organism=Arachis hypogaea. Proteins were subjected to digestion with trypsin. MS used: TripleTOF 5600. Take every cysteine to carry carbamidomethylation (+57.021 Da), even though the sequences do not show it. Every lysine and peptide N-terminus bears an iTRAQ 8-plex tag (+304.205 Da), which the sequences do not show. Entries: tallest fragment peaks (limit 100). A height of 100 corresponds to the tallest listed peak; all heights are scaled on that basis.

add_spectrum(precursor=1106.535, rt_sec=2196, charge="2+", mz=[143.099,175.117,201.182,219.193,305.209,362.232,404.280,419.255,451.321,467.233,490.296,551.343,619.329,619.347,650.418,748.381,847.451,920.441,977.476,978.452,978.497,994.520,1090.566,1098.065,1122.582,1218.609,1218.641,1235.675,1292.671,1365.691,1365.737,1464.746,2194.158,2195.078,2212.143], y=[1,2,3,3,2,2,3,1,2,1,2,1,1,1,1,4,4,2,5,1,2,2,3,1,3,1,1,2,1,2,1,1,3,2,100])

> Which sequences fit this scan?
{"GGAEEVFQLGPLNEYER": 0.99}

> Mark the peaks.
y1 at 175.117 | y3 at 467.233 | y7 at 920.441 | y8 at 977.476 | y9 at 1090.566 | y10 at 1218.609 | y11 at 1365.691 | y12 at 1464.746 | b1 at 362.232 | b2 at 419.255 | b3 at 490.296 | b4 at 619.329 | b5 at 748.381 | b6 at 847.451 | b7 at 994.520 | b8 at 1122.582 | b9 at 1235.675 | b10 at 1292.671 | b9-NH3 at 1218.641 | parent-NH3(2+) at 1098.065 | parent at 2212.143

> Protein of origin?
Malate dehydrogenase (Ahy_A03g011766, A0A445DRP9), residues 317 to 333 (shared; other genes: 1).

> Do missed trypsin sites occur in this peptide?
No, none.

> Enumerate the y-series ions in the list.
y1, y3, y7, y8, y9, y10, y11 and y12.

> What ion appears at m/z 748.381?
The identity of the m/z 748.381 peak is b5: the first 5 residues (GGAEE), charge 1+.